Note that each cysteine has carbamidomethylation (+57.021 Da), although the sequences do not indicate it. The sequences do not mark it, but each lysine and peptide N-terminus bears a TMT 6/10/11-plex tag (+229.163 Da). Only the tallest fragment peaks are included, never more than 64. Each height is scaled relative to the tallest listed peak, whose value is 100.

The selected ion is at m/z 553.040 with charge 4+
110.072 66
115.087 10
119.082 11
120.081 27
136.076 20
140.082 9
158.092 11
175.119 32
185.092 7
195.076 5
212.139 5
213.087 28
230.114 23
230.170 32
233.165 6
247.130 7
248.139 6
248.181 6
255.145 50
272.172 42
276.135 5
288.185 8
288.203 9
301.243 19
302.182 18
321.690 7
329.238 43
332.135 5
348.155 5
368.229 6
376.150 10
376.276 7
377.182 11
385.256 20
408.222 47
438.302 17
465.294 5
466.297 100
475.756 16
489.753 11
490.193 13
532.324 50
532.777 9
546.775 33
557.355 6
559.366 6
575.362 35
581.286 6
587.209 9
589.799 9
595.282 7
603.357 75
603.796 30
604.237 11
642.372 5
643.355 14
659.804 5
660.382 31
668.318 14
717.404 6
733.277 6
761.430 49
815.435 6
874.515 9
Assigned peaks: {"y1 +R": 175.119, "y2 +P": 272.172, "y3 +L": 385.256, "y4 +F": 532.324, "y5 +Q": 660.382, "y6 +T": 761.430, "y7 +L": 874.515, "b1 +V": 329.238, "b2 +H": 466.297, "b3 +H": 603.357, "b3++": 302.182, "b5 +PD": 815.435, "b5++": 408.222, "b6++ +Y": 489.753, "b7++ +N": 546.775, "b8++ +N": 603.796, "b9++ +E": 668.318, "y1-NH3": 158.092, "y2-NH3": 255.145, "y3-NH3": 368.229, "y5-NH3": 643.355, "b8-NH3++": 595.282, "b9-NH3++": 659.804, "a1": 301.243, "a2": 438.302, "a3": 575.362, "int(PD-CO)": 185.092, "int(PD)": 213.087, "int(TQ)": 230.114, "int(QF-CO)": 248.139, "int(QF)": 276.135, "int(PDY)": 376.150, "int(TQF)": 377.182, "int(PDYN)": 490.193, "int(PDYNN)": 604.237, "int(PDYNNE)": 733.277, "Imm-H": 110.072, "Imm-F": 120.081, "Imm-Y": 136.076, "whole tag": 230.170}
Peptide: VHHPDYNNELTQFLPR
Chance of being right: 0.99
Mods: only the fixed ones
Calculated monoisotopic mass: 2208.1279 Da

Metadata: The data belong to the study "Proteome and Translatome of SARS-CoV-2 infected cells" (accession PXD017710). The sample under study is from Homo sapiens. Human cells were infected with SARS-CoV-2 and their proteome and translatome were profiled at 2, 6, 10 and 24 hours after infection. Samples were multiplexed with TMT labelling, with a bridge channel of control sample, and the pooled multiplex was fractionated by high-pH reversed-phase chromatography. Sample details: run type: fraction series; material: cells; fraction: 5. Digestion was done with trypsin. Which instrument and fragmentation? Q Exactive HF and HCD.